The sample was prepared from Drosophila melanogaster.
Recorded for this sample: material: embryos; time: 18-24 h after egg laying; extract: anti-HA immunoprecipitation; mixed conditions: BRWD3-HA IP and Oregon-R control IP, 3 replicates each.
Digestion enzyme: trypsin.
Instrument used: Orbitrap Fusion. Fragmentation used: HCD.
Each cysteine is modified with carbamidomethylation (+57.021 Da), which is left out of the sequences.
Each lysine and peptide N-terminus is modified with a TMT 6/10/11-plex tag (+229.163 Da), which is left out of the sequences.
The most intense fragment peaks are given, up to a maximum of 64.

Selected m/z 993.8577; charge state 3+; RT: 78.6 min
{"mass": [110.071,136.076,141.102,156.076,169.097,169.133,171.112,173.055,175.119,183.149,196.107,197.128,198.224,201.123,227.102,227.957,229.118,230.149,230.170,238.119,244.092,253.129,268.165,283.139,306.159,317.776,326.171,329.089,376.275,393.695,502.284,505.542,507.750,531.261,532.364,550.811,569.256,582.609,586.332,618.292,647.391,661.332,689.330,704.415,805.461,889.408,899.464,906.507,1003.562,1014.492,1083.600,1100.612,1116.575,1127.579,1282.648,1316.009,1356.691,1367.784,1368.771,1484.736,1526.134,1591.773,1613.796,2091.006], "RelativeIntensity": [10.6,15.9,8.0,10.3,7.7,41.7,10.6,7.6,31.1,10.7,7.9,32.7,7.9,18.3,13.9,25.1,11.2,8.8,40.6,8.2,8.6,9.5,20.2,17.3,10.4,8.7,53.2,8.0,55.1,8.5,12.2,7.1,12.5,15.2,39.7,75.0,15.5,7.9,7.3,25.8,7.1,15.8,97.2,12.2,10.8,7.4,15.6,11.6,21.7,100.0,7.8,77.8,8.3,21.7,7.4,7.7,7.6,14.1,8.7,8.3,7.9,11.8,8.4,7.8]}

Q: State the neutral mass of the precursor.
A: Take the m/z, subtract 1.00728, multiply what remains by 3, and you get 2978.551 Da.

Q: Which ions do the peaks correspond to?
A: 1014.492 -> b8 | 689.330 -> b5 | 1100.612 -> y9 | 550.811 -> y9++ | 376.275 -> y1 | 326.171 -> int(PID) | 169.133 -> int(PV-CO) | 230.170 -> whole tag | 532.364 -> y3 | 197.128 -> int(PV) | 618.292 -> b4 | 1127.579 -> b9 | 1003.562 -> y8 | 268.165 -> int(PVA) | 201.123 -> int(ID-CO) | 661.332 -> a5 | 899.464 -> b7 | 569.256 -> int(PPTTGD) | 531.261 -> b3 | 227.102 -> int(EP) | 704.415 -> y5 | 502.284 -> y8++ | 906.507 -> y7 | 229.118 -> int(ID) | 805.461 -> y6 | 171.112 -> int(VA) | 244.092 -> int(DGA) | 141.102 -> int(AP-CO) | 169.097 -> int(AP) | 173.055 -> int(DG) | 586.332 -> y10++ | 647.391 -> y4

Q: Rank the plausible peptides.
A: GEDSAPIDLLDGAEPVAPPTTGDGVK
Posterior probability: 99%